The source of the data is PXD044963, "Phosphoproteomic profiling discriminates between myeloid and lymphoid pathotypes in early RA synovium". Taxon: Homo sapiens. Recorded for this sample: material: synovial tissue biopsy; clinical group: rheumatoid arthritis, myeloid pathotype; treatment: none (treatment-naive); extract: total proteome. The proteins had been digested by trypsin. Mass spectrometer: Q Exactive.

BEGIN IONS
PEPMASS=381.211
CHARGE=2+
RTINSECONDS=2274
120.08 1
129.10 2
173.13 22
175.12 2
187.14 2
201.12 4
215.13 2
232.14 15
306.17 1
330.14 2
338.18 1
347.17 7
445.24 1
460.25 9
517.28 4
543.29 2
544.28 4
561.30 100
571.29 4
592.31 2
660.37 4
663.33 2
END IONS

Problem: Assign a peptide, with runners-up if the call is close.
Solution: TVTLDGR
Confidence: 0.99

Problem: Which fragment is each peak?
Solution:
  173.13 a2
  175.12 y1
  201.12 b2
  232.14 y2
  347.17 y3
  460.25 y4
  543.29 y5-H2O
  544.28 y5-NH3
  561.30 y5
  660.37 y6

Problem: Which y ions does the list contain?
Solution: y1, y2, y3, y4, y5 and y6.

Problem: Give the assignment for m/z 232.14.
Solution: Peak at m/z 232.14, assigned y2: the last 2 residues (GR), charge 1+.